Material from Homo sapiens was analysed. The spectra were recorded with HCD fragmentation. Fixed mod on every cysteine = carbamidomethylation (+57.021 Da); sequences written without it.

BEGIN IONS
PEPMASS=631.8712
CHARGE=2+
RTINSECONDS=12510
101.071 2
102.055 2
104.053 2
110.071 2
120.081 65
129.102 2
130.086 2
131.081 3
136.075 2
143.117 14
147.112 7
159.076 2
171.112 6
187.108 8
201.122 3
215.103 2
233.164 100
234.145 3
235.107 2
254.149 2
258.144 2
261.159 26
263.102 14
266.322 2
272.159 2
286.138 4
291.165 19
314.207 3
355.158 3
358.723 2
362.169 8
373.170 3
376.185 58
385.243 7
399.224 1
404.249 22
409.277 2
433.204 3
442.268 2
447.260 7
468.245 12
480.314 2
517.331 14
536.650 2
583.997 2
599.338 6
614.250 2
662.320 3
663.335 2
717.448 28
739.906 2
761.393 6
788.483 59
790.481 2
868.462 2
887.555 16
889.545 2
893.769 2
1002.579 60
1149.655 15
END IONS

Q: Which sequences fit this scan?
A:
- IFDVASIILGSK (prob. 0.99)

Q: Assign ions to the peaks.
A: 147.112 is y1+, 234.145 is y2+, 291.165 is y3+, 404.249 is y4+, 517.331 is y5+, 717.448 is y7+, 788.483 is y8+, 887.555 is y9+, 1002.579 is y10+, 1149.655 is y11+, 261.159 is b2+, 376.185 is b3+, 129.102 is y1-H2O+, 130.086 is y1-NH3+, 233.164 is a2+, 131.081 is int. AS-CO, 143.117 is int. VA-CO, 159.076 is int. AS, 171.112 is int. VA, 187.108 is int. DV-CO, 201.122 is int. SI, 215.103 is int. DV, 235.107 is int. FD-CO, 254.149 is int. ASI-H2O, 258.144 is int. VAS, 263.102 is int. FD, 272.159 is int. ASI, 286.138 is int. DVA, 314.207 is int. SII, 362.169 is int. FDV, 373.170 is int. DVAS, 385.243 is int. ASII, 433.204 is int. FDVA, 120.081 is imm F